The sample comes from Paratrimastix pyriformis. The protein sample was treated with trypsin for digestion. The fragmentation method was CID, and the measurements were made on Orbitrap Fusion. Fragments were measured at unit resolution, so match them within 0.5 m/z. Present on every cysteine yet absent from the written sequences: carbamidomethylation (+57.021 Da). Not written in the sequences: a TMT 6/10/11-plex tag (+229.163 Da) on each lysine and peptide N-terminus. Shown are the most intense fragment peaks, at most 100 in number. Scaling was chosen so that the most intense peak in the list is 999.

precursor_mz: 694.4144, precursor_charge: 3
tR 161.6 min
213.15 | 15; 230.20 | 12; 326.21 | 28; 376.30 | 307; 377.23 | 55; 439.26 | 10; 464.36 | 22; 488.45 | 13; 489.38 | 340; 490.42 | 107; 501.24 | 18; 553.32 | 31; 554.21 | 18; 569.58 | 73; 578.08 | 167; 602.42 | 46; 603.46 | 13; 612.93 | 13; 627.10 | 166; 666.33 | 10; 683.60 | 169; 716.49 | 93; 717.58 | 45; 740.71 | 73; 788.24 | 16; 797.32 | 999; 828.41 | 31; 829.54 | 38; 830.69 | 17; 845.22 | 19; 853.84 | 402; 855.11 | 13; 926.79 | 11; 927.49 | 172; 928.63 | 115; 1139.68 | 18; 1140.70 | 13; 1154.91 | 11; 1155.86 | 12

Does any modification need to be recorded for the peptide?
No modifications to list.

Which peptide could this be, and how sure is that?
1. VATPDDVPDLLNLIK: 0.99

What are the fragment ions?
y(1) +K 376.30 | y(2) +I 489.38 | y(3) +L 602.42 | y(4) +N 716.49 | y(5) +L 829.54 | y(8)(2+) +PDL 578.08 | b(6) 828.41 | b(7) +V 927.49 | b(7)(2+) 464.36 | b(10)(2+) +PDL 627.10 | b(11)(2+) +L 683.60 | b(12)(2+) +N 740.71 | b(13)(2+) +L 797.32 | b(14)(2+) +I 853.84 | y(1)+i 377.23 | y(2)+i 490.42 | y(3)+i 603.46 | y(4)+i 717.58 | y(5)+i 830.69 | b(7)+i 928.63

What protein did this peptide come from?
L-amino acid N-acyltransferase YncA (PAPYR_802, A0ABQ8UUH9), residues 26 to 40.

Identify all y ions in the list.
y1, y2, y3, y4, y5 and y8.